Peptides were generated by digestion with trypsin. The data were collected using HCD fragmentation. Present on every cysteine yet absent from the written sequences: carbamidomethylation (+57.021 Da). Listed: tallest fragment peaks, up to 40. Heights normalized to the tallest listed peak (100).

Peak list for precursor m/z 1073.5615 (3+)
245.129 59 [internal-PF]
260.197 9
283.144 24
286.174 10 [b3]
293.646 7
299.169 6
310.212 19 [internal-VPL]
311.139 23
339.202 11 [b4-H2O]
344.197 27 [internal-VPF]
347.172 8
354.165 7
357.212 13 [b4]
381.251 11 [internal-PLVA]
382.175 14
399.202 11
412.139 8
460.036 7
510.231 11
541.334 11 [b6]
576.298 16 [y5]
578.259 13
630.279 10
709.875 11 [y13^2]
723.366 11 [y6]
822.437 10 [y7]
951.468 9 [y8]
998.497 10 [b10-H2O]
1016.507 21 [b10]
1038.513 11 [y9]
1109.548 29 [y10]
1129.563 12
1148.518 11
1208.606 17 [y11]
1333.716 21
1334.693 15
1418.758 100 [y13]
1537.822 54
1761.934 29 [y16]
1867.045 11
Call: TAIALAMSQELGDGVPFVPLVASEVFSNEVK (probable, 90%)
PTMs: none
Formula: C145H232N34O46S
Calculated mass: 3217.6581 Da
Backbone bonds with an ion: 13 of 30
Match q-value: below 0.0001
Observed mass: 3217.663 Da
Order not fixed by the main ion series: T1-I3, L5-A6, M7-E10, L11-V15, P16-V18, P19-L20, S27-K31